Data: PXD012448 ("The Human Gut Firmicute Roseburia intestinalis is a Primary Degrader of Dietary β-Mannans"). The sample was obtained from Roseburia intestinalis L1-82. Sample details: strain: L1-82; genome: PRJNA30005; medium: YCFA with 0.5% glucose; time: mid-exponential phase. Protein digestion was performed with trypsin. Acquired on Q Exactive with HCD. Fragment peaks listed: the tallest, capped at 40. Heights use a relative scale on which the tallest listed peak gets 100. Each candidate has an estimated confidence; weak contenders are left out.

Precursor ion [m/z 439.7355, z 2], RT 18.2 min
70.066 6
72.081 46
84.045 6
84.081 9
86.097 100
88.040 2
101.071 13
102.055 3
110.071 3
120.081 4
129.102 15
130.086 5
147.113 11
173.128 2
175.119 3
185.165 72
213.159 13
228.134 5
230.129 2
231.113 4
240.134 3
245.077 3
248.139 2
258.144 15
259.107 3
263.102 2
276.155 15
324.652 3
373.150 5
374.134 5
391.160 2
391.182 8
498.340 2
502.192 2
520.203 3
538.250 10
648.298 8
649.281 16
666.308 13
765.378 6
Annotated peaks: Imm-V 72.08; Imm-E-18 84.05; Imm-K-17 84.08; Imm-L/I 86.10; Imm-D 88.04; Imm-Q 101.07; Imm-E 102.06; Imm-F 120.08; y1-18 129.10; y1-17 130.09; y1 147.11; a2 185.17; b2 213.16; VQ internal 228.13; DE internal 245.08; y2-18 258.14; FD internal 263.10; y2 276.16; y5-18^2 324.65; QFD internal 391.16; y3 391.18; QFDE internal 520.20; y4 538.25; y5-18 648.30; y5-17 649.28; y5 666.31; y6 765.38
Plausible peptides:
* LVQFDEK	0.99
Modified residues: none; Error: +2.2 ppm; Intensity explained: 91%; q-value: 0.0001; Protein match: Ribosome-recycling factor (frr, C7GFX6); Precursor neutral mass: 877.456 Da; Order taken from the database: none